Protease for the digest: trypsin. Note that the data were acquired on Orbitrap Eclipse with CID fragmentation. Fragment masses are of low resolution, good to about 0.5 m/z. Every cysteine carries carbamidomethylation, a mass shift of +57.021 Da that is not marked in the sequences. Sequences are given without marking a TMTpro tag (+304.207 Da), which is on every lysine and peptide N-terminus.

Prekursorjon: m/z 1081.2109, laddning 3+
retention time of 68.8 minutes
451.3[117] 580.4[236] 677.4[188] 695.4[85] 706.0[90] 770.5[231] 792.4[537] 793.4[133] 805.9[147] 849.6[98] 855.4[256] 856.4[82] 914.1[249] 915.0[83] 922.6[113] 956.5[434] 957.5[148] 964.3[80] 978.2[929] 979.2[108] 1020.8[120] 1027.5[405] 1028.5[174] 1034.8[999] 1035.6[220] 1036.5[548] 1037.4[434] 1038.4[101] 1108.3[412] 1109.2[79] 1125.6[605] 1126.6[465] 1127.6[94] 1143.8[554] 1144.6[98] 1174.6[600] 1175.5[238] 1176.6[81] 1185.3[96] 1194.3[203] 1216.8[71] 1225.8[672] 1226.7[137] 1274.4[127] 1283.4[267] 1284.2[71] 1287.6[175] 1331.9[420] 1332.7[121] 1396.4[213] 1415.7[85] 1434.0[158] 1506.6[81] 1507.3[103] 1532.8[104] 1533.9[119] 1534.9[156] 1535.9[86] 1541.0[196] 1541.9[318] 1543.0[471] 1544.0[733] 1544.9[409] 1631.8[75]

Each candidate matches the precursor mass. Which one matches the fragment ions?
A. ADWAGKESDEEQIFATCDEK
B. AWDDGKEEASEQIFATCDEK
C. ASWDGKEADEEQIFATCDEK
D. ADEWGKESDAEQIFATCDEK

B, peptide AWDDGKEEASEQIFATCDEK.

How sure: very strong
What each peak is:
ion	m/z
y1	451.3
y2	580.4
b3	677.4
y3	695.4
b7²⁺	706.0
b8²⁺	770.5
b4	792.4
b4 iso1	793.4
b9²⁺	805.9
b10²⁺	849.6
y4	855.4
y4 iso1	856.4
b11²⁺	914.1
y5	956.5
y5 iso1	957.5
b12²⁺	978.2
y6	1027.5
y6 iso1	1028.5
b13²⁺	1034.8
b14²⁺	1108.3
b15²⁺	1143.8
y7	1174.6
y7 iso1	1175.5
b16-H2O²⁺	1185.3
b16²⁺	1194.3
y16-H2O²⁺	1216.8
y16²⁺	1225.8
b17²⁺ or y17-H2O²⁺	1274.4
y17²⁺	1283.4
y8	1287.6
b18²⁺	1331.9
b19²⁺	1396.4
y9	1415.7
y19²⁺	1434.0
y11	1631.8